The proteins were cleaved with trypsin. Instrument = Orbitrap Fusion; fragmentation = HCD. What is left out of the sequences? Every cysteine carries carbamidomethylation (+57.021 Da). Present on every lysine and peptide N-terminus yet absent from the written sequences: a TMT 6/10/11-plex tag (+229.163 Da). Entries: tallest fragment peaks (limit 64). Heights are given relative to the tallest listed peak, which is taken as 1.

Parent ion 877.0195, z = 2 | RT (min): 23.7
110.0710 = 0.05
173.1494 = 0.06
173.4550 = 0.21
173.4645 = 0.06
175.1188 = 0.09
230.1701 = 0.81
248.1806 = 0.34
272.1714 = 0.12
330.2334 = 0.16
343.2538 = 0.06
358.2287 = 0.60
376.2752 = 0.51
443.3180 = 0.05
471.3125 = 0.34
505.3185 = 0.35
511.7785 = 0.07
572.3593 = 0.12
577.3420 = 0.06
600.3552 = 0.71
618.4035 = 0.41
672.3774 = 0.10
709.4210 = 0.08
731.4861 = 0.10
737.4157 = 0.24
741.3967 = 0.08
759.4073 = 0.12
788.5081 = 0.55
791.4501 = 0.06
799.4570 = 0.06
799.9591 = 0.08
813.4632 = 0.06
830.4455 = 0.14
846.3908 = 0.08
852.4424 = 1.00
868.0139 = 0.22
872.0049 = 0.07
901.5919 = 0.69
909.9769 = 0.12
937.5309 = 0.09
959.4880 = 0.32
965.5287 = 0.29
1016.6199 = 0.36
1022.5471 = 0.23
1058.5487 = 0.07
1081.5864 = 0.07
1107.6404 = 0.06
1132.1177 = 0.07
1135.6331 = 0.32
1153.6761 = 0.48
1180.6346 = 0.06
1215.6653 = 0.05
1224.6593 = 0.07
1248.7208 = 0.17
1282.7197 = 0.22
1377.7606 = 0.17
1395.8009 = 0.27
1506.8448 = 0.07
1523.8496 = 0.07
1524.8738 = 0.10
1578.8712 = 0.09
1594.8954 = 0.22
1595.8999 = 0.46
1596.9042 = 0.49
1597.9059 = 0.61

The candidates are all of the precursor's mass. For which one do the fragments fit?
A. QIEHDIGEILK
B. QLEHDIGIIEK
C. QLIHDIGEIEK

B, namely QLEHDIGIIEK.

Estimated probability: 0.99
Fragment ions: [(376.2752, "y1"), (505.3185, "y2"), (618.4035, "y3"), (731.4861, "y4"), (788.5081, "y5"), (901.5919, "y6"), (1016.6199, "y7"), (1153.6761, "y8"), (577.3420, "y8++"), (1282.7197, "y9"), (1395.8009, "y10"), (358.2287, "b1"), (471.3125, "b2"), (600.3552, "b3"), (737.4157, "b4"), (852.4424, "b5"), (965.5287, "b6"), (1022.5471, "b7"), (511.7785, "b7++"), (1135.6331, "b8"), (1248.7208, "b9"), (1377.7606, "b10"), (330.2334, "a1"), (443.3180, "a2"), (572.3593, "a3"), (709.4210, "a4"), (937.5309, "a6"), (1107.6404, "a8"), (868.0139, "precursor-H2O++"), (110.0710, "imm H"), (230.1701, "intact tag")]